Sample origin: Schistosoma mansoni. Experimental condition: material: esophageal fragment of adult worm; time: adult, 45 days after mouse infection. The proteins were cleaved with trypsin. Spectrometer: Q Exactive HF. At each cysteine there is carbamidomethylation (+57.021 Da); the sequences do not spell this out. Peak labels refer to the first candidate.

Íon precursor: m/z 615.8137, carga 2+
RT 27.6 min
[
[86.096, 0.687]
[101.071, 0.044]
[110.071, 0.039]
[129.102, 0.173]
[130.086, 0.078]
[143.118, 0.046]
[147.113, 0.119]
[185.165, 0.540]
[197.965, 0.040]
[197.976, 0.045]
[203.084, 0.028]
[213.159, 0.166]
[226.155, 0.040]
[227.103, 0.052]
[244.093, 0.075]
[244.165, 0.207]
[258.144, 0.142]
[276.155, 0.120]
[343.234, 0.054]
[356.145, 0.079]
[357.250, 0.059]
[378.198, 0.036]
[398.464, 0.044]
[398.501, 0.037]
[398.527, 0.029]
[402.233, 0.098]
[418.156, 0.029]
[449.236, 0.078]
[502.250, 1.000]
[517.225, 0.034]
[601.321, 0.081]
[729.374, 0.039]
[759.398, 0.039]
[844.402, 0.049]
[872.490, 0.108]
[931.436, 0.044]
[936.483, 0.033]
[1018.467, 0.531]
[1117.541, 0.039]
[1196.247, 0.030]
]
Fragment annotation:
| m/z | ion |
|---|---|
| 86.096 | imm(L/I) |
| 101.071 | imm(Q) |
| 129.102 | y1-H2O |
| 130.086 | y1-NH3 |
| 147.113 | y1 |
| 185.165 | a2 |
| 213.159 | b2 |
| 227.103 | internal PE |
| 244.093 | internal N(+0.98)Q |
| 258.144 | y2-H2O |
| 276.155 | y2 |
| 356.145 | internal PEE |
| 418.156 | internal SSN(+0.98)Q |
| 502.250 | b5 |
| 601.321 | y5 |
| 729.374 | b7 |
| 844.402 | y7 |
| 931.436 | y8 |
| 1018.467 | y9 |
| 1117.541 | y10 |
Ranking:
* IVSSN(+0.98)QVPEEK: 0.85
* IVSSNQ(+0.98)VPEEK: 0.15
Localization is not certain.
PTMs: deamidation on N5
Elemental formula: C52H87N13O21
Precursor mass error: -0.9 ppm
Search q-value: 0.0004
Protein match: MICOS complex subunit MIC10 (c797_g1_i1, A0A146MHV0)
Protein positions: 78-88
Neutral mass: 1229.613 Da
Order not shown by the fragments: P8-E9